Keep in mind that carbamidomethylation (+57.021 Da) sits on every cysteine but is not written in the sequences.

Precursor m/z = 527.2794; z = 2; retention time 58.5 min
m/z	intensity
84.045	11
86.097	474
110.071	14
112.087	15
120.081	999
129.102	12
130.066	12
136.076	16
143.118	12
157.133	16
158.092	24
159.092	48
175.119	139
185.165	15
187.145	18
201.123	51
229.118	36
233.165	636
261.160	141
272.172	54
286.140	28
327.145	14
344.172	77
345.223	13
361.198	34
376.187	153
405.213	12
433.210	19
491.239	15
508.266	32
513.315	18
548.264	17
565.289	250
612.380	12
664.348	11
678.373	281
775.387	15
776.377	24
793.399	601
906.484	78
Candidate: FLDLGFWR
Posterior probability: 99%
PTMs: none; Calculated monoisotopic mass: 1052.5444 Da; Intensity explained: 94%; Cleavages seen: 7 of 7; Organism: Frankia alni; Stretches of unproven order: none
Fragment matches: {"L/I immonium": 86.097, "R-NH3 immonium": 112.087, "F immonium": 120.081, "y1-NH3": 158.092, "W immonium": 159.092, "y1": 175.119, "int. LD-CO": 201.123, "int. LD": 229.118, "a2": 233.165, "b2": 261.160, "int. DLG": 286.140, "y2-NH3": 344.172, "y2": 361.198, "b3": 376.187, "int. DLGF": 433.210, "y3-NH3": 491.239, "y3": 508.266, "y4-NH3": 548.264, "y4": 565.289, "y5": 678.373, "y6-H2O": 775.387, "y6-NH3": 776.377, "y6": 793.399, "y7": 906.484}

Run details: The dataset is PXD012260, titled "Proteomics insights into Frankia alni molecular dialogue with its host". The sample was obtained from Frankia alni ACN14a. Conditions of this sample: strain: ACN14a. The digest was prepared with trypsin. The mass spectrometer was Q Exactive.